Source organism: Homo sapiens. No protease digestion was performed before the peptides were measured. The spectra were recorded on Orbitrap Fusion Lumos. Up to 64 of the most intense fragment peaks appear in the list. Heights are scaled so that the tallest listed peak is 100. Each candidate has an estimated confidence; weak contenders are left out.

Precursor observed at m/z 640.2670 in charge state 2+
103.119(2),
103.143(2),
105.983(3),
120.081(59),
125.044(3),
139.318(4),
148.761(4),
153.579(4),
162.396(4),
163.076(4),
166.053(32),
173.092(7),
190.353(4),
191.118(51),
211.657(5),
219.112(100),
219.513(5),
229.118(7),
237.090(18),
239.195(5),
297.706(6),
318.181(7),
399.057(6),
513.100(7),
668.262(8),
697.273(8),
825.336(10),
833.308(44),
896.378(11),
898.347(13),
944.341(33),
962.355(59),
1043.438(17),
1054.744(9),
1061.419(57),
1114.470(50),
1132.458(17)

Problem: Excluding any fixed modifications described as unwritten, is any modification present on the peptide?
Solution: Yes, the peptide is modified: oxidation on M11.

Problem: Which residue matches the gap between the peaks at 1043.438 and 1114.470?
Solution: The peaks are 71.032 apart, matching alanine (A) with residue mass 71.037.

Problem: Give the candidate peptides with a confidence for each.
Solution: FAVESEHDQAM(+15.99) - 99%

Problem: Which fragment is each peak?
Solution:
mz,ion
120.081,F immonium
166.053,y1
173.092,y2-CH4SO
191.118,a2
219.112,b2
229.118,int VE
237.090,y2
318.181,b3
833.308,y7
898.347,y8-CH4SO
944.341,y8-H2O
962.355,y8
1043.438,b9
1061.419,y9
1114.470,b10
1132.458,y10

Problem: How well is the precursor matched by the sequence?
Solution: The error is +0.6 ppm, given a calculated m/z of 640.2666.

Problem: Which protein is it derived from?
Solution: Cell division cycle protein 16 homolog (CDC16, Q13042), residues 344 to 354.

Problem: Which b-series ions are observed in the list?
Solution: b2, b3, b9 and b10.